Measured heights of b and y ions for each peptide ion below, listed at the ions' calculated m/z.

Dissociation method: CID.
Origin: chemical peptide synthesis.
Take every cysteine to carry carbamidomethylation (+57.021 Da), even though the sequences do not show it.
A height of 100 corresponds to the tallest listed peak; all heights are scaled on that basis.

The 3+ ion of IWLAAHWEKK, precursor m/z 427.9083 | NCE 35
138.108  1% y2++,
147.113  1% y1,
275.208  2% y2,
295.668  1% y4++,
300.171  18% b2,
346.698  1% b6++,
364.198  1% y5++,
399.716  3% y6++,
404.250  1% y3,
413.255  1% b3,
435.235  3% y7++,
439.737  1% b7++,
491.777  100% y8++,
504.259  1% b8++,
555.329  1% b5,
568.306  1% b9++,
584.817  23% y9++,
590.330  1% y4,
692.388  1% b6,
727.389  1% y5,
798.426  1% y6,
869.463  1% y7,
878.467  1% b7,
982.547  1% y8,
1007.510  1% b8

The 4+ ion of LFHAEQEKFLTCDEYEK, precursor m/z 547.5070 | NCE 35
220.113  1% y3++,
235.132  7% b4++,
261.160  2% b2,
276.155  9% y2,
299.653  3% b5++,
342.148  6% y5++,
363.682  4% b6++,
398.219  7% b3,
415.221  7% b10+++,
422.163  43% y6++,
428.203  10% b7++,
439.219  63% y3,
448.903  45% b11+++,
469.256  6% b4,
472.687  14% y7++,
487.890  4% y11+++,
492.251  11% b8++,
502.247  25% b12+++,
529.229  63% y8++,
530.577  28% y12+++,
540.589  26% b13+++,
568.261  35% y4,
573.591  5% y13+++,
583.603  16% b14+++,
597.270  6% y14+++,
598.298  11% b5,
622.327  43% b10++,
637.958  7% b15+++,
642.956  10% y15+++,
666.811  3% y10++,
672.851  41% b11++,
683.288  100% y5,
731.332  19% y11++,
752.866  22% b12++,
810.380  18% b13++,
843.319  42% y6,
855.400  5% b7,
859.883  6% y13++,
874.901  24% b14++,
895.401  2% y14++,
944.367  2% y7,
956.433  5% b15++,
963.931  1% y15++,
983.495  1% b8,
1057.451  1% y8,
1243.647  1% b10,
1344.695  1% b11

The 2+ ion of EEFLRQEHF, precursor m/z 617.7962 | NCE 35
259.092  4% b2,
303.145  15% y2,
406.161  8% b3,
415.219  5% y6++,
432.188  2% y3,
488.754  26% y7++,
519.245  1% b4,
535.257  100% b8++,
553.275  13% y8++,
560.246  3% y4,
675.346  6% b5,
716.347  9% y5,
803.405  5% b6,
829.432  6% y6,
932.447  30% b7,
976.500  4% y7,
1069.506  3% b8

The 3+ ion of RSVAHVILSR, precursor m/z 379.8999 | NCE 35
122.574  1% b2++,
172.108  1% b3++,
175.119  6% y1,
188.121  1% y3++,
207.627  1% b4++,
244.140  1% b2,
244.663  1% y4++,
262.151  19% y2,
276.156  100% b5++,
294.197  5% y5++,
325.690  43% b6++,
343.209  2% b3,
362.727  6% y6++,
375.235  19% y3,
398.245  1% y7++,
414.246  38% b4,
438.774  3% b8++,
447.780  2% y8++,
482.290  1% b9++,
488.319  85% y4,
491.296  2% y9++,
551.305  47% b5,
587.388  31% y5,
650.373  3% b6,
724.446  1% y6,
763.457  1% b7,
795.484  1% y7,
876.541  1% b8,
894.552  1% y8,
981.584  1% y9

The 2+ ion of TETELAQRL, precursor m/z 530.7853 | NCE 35
231.098  37% b2,
244.153  1% y4++,
288.203  20% y2,
300.695  1% y5++,
332.145  7% b3,
365.216  1% y6++,
416.262  46% y3,
461.188  12% b4,
465.238  100% b8++,
480.261  1% y8++,
487.299  59% y4,
574.272  17% b5,
600.383  32% y5,
645.309  12% b6,
729.425  18% y6,
773.368  7% b7,
830.473  75% y7,
929.469  3% b8,
959.516  1% y8

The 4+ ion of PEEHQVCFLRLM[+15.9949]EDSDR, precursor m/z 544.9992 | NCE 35
175.119  5% y1,
189.093  1% y3++,
227.103  4% b2,
246.606  1% y4++,
247.106  2% b4++,
290.146  1% y2,
311.127  30% y5++,
311.135  30% b5++,
346.494  15% y8+++,
356.145  2% b3,
360.669  13% b6++,
377.178  9% y3,
384.189  1% y9+++,
384.645  1% y6++,
432.877  3% b10+++,
433.212  3% y10+++,
440.685  8% b7++,
441.187  8% y7++,
470.571  5% b11+++,
486.555  8% y11+++,
492.205  5% y4,
493.204  20% b4,
514.219  4% b8++,
519.238  14% y8++,
519.578  14% y12+++,
519.583  14% b12+++,
562.264  1% y13+++,
562.597  1% b13+++,
575.780  17% y9++,
600.940  6% b14+++,
607.951  6% y14+++,
621.247  16% y5,
621.263  16% b5,
629.950  4% b15+++,
648.811  1% b10++,
649.314  31% y10++,
650.965  14% y15+++,
668.293  5% b16+++,
693.979  21% y16+++,
705.353  2% b11++,
720.331  9% b6,
729.329  100% y11++,
768.283  4% y6,
778.863  31% y12++,
778.871  31% b12++,
842.893  5% y13++,
843.392  6% b13++,
880.362  1% b7,
881.367  2% y7,
900.906  2% b14++,
911.422  1% y14++,
944.422  1% b15++,
1001.935  1% b16++,
1027.430  1% b8,
1037.468  1% y8,
1140.514  1% b9,
1297.620  1% y10,
1409.699  1% b11

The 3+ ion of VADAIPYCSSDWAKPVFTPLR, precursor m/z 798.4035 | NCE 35
286.140  12% b3,
288.203  2% y2,
317.190  1% y5++,
357.177  26% b4,
385.256  1% y3,
415.250  7% y7++,
470.261  100% b5,
479.298  2% y8++,
486.303  1% y4,
567.314  2% b6,
607.856  5% y10++,
633.372  4% y5,
665.369  5% y11++,
708.885  3% y12++,
730.377  6% b7,
732.440  7% y6,
752.401  8% y13++,
829.493  15% y7,
831.385  4% b15++,
832.417  10% y14++,
880.919  2% b16++,
890.408  2% b8,
954.453  9% b17++,
957.588  2% y8,
977.440  2% b9,
1004.977  1% b18++,
1019.017  30% y17++,
1028.625  2% y9,
1053.504  2% b19++,
1054.535  12% y18++,
1110.046  1% b20++,
1179.499  1% b11,
1214.704  2% y10,
1329.731  1% y11,
1365.578  1% b12,
1416.763  1% y12,
1436.615  2% b13,
1564.710  1% b14

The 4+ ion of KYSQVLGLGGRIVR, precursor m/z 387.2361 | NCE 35
175.119  5% y1,
181.796  1% y4+++,
190.102  1% b3++,
194.139  1% y3++,
219.810  1% y6+++,
254.132  2% b4++,
257.505  2% y7+++,
272.190  2% y4++,
274.187  5% y2,
276.512  4% y8+++,
292.166  1% b2,
300.701  1% y5++,
303.666  11% b5++,
314.207  23% y9+++,
329.211  11% y6++,
347.229  3% y10+++,
360.208  35% b6++,
379.198  5% b3,
387.224  1% b11+++,
387.271  1% y3,
389.916  1% y11+++,
414.264  100% y8++,
424.919  3% b12+++,
445.261  5% b8++,
470.806  44% y9++,
473.281  2% y13+++,
473.771  1% b9++,
502.282  1% b10++,
507.256  15% b4,
520.340  5% y10++,
543.373  1% y4,
580.333  1% b11++,
584.370  1% y11++,
600.394  1% y5,
606.325  26% b5,
657.415  1% y6,
686.409  1% b13++,
719.409  1% b6,
770.500  1% y7,
776.430  1% b7,
827.521  1% y8